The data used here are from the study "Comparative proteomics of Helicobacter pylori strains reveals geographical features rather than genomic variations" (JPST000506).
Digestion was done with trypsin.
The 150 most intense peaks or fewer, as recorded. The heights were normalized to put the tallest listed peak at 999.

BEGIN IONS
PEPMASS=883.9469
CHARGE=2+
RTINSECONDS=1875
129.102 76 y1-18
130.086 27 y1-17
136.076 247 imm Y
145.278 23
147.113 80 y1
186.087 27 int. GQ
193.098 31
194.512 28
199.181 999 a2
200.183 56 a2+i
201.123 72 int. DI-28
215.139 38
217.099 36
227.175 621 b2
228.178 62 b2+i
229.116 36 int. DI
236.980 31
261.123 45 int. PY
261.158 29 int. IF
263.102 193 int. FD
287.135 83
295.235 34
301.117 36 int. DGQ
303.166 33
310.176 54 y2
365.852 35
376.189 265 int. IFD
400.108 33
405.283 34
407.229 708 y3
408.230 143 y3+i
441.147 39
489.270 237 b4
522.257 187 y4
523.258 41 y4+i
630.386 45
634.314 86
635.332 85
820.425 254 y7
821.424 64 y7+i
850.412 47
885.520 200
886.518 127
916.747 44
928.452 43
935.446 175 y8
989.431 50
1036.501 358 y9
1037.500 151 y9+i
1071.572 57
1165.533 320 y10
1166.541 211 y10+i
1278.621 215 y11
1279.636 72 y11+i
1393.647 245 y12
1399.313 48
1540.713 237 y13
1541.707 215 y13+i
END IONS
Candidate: IIFDIETDGQIDPYK (confidence 99%)
Matched intensity: 84%; Backbone bonds with an ion: 11 of 14; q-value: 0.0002; From protein: DNA-directed RNA polymerase subunit alpha (rpoA, P56001); Position in protein: 204-218; Organism: Helicobacter pylori; Precursor neutral mass: 1765.879 Da